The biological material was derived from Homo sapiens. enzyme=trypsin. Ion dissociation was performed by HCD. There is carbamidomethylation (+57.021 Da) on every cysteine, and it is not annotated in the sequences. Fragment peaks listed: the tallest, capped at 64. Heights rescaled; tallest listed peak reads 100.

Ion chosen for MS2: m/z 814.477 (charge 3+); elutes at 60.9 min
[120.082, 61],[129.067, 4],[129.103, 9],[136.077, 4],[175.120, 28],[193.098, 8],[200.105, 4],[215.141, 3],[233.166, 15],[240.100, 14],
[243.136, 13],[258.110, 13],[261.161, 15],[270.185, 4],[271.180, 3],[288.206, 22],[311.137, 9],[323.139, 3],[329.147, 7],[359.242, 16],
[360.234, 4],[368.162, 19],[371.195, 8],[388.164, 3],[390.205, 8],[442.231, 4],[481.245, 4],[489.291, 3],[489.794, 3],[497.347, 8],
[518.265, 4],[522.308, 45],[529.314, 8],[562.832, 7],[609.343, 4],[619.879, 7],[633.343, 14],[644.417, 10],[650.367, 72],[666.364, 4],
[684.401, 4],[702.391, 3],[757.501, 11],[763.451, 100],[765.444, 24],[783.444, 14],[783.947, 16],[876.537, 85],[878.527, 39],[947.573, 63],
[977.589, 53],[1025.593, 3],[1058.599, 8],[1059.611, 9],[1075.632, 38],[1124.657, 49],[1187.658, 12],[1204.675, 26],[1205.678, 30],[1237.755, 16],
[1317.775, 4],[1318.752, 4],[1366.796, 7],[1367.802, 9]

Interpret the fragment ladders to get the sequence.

Precursor m/z = 814.477, charge = 3+, neutral mass = 2440.409 Da.

y series, C-terminal end first, starting from the mass of water plus a proton (19.018):
y1 175.120: +156.102 = R
y2 288.206: +113.086 = L/I
y3 359.242: +71.036 = A
y4 522.308: +163.066 = Y
y5 650.367: +128.059 = Q
y6 763.451: +113.084 = L/I
y7 876.537: +113.086 = L/I
y8 947.573: +71.036 = A
y9 1075.632: +128.059 = Q
y10 1204.675: +129.043 = E
y11 1317.775: +113.100 = L/I
From the last y ion up to MH+: 1123.64 = an unread stretch

b series (read from the N-terminus; start 1.007, a proton):
b(n) 368.162: +367.155 = an unread stretch
b(n) 481.245: +113.083 = L/I
b(n) 609.343: +128.098 = K
b(n) 666.364: +57.021 = G
b(n) 878.527: +212.163 = possibly L/I + V (order not shown)
b(n) 977.589: +99.062 = V
b(n) 1124.657: +147.068 = F
b(n) 1237.755: +113.098 = L/I
b(n) 1366.796: +129.041 = E

These singly charged ions give only part of the sequence: (367.155 Da)LKG(212.163 Da)VFLEQALLQYALR. Mass does not tell L from I, so L stands for either.

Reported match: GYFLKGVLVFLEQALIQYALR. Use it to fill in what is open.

- GYF: calculated 367.153, observed 367.155
- VL: calculated 212.152, observed 212.163
Calculated mass 2440.388 Da; observed 2440.409 Da.

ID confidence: 0.99
Fragment ions:
mz,ion
763.45,y6
876.54,y7
650.37,y5
947.57,y8
120.08,Imm-F
977.59,b9
1124.66,b10
522.31,y4
878.53,b8
1075.63,y9
1205.68,y10 isotope
175.12,y1
1204.68,y10
288.21,y2
368.16,b3
1237.76,b11
359.24,y3
783.95,b14++ isotope
233.17,FL-CO internal
261.16,FL internal
240.10,EQ-H2O internal
633.34,y5-NH3
783.44,b14++
243.14,LE internal
258.11,EQ internal
1187.66,y10-NH3
1367.80,b12 isotope
311.14,EQA-H2O internal
1059.61,y9-NH3 isotope
390.21,FLE internal
371.20,LEQ internal
1058.60,y9-NH3
193.10,a2
562.83,b10++
1366.80,b12
329.15,EQA internal
1317.78,y11
442.23,LEQA internal
270.19,GVL internal
136.08,Imm-Y
609.34,b5
200.11,QA internal
481.25,b4
666.36,b6
518.27,FLEQ internal
215.14,LE-CO internal
271.18,y2-NH3